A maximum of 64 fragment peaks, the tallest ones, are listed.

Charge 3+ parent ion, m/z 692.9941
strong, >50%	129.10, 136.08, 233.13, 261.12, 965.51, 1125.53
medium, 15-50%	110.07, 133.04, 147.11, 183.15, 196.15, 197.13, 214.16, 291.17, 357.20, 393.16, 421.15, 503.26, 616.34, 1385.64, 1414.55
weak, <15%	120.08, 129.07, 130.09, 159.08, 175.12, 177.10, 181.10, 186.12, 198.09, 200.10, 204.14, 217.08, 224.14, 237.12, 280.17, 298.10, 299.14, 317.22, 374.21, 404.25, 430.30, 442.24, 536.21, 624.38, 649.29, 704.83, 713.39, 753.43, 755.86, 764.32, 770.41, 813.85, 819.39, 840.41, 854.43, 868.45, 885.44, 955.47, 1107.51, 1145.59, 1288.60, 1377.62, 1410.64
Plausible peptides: {"QIYYTGVC[+57.0215]HTDAYTLSGK": "90%"}
Modifications: carbamidomethylation on C8; Chemical formula: C92H137N23O30S; Theoretical neutral mass: 2075.9622 Da; Mass error: -0.9 ppm; Bond coverage: 7 of 17; From protein: S-(hydroxymethyl)glutathione dehydrogenase (BJF96_g2652, A0A2J8FS23); Residues: 41-58; Precursor neutral mass: 2075.960 Da; Residues whose order the peaks leave open: Q1-T5, G6-H9, D11-T14
Identified fragments:
ion	m/z
imm H	110.07
y1-H2O	129.10
y1-NH3	130.09
imm C(cam)	133.04
imm Y	136.08
y1	147.11
y2-H2O	186.12
y2	204.14
a2	214.16
b2-H2O	224.14
y3	291.17
y4	404.25
y13(2+)	704.83
y8	854.43
y9	955.47

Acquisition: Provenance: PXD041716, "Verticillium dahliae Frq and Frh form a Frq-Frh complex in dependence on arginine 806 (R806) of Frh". Organism: Verticillium dahliae JR2. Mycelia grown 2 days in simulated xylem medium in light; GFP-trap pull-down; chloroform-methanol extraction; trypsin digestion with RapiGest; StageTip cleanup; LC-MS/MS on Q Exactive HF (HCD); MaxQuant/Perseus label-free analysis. Digest: trypsin. Note that the instrument was Q Exactive HF. Peaks come from MaxQuant's processed lists, in which most multiply charged fragments are given as 1+.